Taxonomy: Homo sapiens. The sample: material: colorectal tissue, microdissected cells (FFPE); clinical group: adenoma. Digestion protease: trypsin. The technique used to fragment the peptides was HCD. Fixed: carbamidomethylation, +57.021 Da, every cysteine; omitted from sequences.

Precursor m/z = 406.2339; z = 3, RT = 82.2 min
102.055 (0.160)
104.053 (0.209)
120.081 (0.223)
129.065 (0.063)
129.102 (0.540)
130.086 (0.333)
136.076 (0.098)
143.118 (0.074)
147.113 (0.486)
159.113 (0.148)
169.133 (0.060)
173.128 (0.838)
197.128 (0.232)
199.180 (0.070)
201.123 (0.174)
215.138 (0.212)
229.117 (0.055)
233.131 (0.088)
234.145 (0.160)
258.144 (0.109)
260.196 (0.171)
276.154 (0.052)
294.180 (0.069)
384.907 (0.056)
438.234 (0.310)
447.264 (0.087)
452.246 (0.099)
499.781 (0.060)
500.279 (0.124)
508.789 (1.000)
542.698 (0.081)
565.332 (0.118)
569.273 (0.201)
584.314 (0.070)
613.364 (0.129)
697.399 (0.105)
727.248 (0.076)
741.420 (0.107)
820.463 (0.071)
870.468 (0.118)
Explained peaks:
m/z 147.11: y1 +K
m/z 276.15: y2 +E
m/z 452.25: y7^2
m/z 508.79: y8^2 +I
m/z 565.33: y9^2 +L
m/z 201.12: b2 +SL
m/z 129.10: y1-18
m/z 130.09: y1-17
m/z 258.14: y2-18
m/z 499.78: y8-18^2
m/z 500.28: y8-17^2
m/z 173.13: a2
m/z 197.13: int. TL-18
m/z 215.14: int. TL
m/z 102.06: imm E
ID: SLIRTLEQEK
Confidence in the match: 0.99
Alternative assignments: none found
Calculated mass: 1215.6823 Da
Explained intensity: 61%
Bonds covered: 5 of 9
Order not shown by the fragments: R4-Q8